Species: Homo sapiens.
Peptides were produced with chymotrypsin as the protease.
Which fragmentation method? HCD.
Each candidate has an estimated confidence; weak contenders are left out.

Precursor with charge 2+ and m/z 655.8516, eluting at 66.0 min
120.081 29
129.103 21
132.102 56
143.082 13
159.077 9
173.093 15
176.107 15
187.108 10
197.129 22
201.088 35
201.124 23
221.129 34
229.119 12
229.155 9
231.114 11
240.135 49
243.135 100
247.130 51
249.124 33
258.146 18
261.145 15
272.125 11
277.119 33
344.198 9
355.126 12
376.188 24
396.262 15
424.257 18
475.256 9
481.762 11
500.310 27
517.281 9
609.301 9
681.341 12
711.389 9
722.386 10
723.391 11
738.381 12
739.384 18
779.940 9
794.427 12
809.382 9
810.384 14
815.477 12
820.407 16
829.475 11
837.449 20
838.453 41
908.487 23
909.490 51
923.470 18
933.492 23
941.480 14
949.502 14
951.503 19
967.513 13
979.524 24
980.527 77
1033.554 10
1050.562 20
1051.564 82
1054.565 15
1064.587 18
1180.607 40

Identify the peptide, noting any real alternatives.
GTVLTEHVAAAEL, confident

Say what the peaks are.
y1 at 132.102, b2 at 159.077, b3-H2O at 240.135, y2-H2O at 243.135, b3 at 258.146, y2 at 261.145, int(AAE) at 272.125, b7 at 738.381, b8 at 837.449, b9 at 908.487, b10 at 979.524, b11 at 1050.562